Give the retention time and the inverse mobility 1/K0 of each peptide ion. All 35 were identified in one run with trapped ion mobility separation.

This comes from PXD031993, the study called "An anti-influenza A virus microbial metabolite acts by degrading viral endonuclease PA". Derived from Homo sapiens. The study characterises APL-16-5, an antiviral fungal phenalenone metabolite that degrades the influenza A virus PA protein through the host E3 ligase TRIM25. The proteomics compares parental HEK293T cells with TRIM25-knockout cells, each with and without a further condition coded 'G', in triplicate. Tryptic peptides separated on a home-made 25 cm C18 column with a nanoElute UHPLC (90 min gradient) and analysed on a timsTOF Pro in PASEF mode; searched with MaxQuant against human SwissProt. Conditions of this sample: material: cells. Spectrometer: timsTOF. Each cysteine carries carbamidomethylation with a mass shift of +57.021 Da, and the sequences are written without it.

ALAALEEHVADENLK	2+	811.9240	38.1	1.118
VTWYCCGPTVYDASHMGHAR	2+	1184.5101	40.2	1.273
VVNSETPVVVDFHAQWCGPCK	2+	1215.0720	55.1	1.333
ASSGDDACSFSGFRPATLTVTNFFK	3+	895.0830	76.8	0.999
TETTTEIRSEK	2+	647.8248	21.0	0.967
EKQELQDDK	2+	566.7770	6.5	0.882
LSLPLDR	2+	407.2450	38.1	0.770
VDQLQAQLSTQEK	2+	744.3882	25.5	1.023
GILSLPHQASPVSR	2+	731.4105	38.1	1.044
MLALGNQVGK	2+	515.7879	30.6	0.860
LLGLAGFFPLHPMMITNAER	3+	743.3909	85.3	0.940
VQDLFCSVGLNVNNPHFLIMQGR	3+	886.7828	77.4	0.980
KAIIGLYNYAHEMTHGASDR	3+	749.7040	37.7	1.020
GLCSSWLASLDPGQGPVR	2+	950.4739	72.3	1.147
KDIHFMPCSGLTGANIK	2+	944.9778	38.7	1.144
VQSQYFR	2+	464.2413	16.6	0.822
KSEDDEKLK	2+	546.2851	3.0	0.867
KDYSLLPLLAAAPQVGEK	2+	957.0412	72.0	1.184
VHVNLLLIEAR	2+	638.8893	55.7	0.965
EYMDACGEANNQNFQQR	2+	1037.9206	23.2	1.181
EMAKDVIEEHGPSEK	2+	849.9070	15.3	1.075
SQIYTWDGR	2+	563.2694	32.4	0.871
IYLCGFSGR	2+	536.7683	41.1	0.877
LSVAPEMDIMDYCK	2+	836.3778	63.3	1.088
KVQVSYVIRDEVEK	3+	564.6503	27.0	0.846
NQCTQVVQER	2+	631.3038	9.1	0.935
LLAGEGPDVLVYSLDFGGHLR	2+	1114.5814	80.5	1.274
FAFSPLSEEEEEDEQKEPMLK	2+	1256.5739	55.3	1.298
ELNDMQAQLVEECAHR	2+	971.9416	36.7	1.192
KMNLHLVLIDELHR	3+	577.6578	51.2	0.860
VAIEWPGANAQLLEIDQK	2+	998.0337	74.2	1.177
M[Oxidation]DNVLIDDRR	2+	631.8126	17.2	0.940
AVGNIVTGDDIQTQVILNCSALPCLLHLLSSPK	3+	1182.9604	89.5	1.168
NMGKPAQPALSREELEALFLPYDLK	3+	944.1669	76.2	1.051
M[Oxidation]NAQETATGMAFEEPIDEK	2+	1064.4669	43.4	1.197